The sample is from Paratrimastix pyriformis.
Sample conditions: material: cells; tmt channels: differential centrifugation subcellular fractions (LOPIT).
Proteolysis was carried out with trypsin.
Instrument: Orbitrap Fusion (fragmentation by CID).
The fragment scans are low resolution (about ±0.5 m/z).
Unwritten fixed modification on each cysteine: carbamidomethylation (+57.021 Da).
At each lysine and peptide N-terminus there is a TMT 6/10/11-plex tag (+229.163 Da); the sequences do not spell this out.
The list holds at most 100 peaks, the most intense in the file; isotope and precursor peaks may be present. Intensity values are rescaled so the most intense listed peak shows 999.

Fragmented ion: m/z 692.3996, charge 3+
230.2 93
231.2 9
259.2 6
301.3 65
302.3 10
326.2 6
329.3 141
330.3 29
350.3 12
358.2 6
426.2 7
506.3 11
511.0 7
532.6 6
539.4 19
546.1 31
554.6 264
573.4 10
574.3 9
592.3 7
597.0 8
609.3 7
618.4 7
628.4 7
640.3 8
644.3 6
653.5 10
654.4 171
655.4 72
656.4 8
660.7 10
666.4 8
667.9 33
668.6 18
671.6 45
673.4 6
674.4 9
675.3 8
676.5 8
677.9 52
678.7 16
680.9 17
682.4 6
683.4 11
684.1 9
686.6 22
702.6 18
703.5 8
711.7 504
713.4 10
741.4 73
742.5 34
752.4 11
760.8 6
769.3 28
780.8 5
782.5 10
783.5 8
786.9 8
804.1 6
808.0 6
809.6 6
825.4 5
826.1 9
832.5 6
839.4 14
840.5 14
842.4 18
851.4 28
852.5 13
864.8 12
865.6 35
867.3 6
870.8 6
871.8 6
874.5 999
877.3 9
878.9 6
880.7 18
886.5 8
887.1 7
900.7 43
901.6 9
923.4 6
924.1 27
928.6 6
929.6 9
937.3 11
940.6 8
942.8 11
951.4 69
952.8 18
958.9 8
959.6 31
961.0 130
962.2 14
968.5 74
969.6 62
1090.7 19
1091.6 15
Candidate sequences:
#1 VPIDGAGEPIRPAPTVTR (0.99)
Modified residues: only the fixed ones; Calculated mass: 2074.1738 Da; Precursor mass error: +1.5 ppm; Backbone bonds with an ion: 5 of 17; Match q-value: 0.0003; Measured neutral mass: 2074.177 Da
Assignments:
  741.4 y7
  554.6 y10++
  711.7 y14++
  874.5 y17++
  329.3 b1
  654.4 b4
  968.5 b8
  667.9 b11++
  900.7 b16++
  301.3 a1
  686.6 p-H2O+++
  655.4 b4 iso1
  742.5 y7 iso1